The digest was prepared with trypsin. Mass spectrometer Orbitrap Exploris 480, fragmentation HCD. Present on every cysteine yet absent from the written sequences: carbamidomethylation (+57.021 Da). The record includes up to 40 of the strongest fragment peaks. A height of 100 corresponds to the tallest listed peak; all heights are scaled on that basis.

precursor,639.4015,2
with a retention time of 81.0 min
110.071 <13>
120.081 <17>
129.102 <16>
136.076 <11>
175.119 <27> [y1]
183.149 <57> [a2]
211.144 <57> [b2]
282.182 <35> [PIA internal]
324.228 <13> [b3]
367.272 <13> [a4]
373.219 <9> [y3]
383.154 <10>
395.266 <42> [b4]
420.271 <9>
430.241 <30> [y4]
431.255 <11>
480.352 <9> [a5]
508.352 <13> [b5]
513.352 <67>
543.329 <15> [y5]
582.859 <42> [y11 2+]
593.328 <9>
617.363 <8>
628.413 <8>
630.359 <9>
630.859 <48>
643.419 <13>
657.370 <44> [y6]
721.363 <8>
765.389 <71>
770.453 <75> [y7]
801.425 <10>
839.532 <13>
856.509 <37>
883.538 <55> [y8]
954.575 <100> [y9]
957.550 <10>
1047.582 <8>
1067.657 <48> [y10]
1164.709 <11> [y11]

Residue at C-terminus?
Residue: arginine (R).

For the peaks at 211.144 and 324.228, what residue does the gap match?
Observed difference: 113.084. Matching residue: leucine or isoleucine (L/I). Residue mass: 113.084.

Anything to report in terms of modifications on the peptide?
No modifications to list.

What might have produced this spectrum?
LPIAILNIGPTR
Chance of being right: 99%

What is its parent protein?
NAD-dependent protein lipoamidase sirtuin-4, mitochondrial (Sirt4, Q8R216), residues 277 to 288.

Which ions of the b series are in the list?
b2, b3, b4 and b5.

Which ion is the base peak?
m/z 954.575 = y9; the last 9 residues (AILNIGPTR), charge 1+.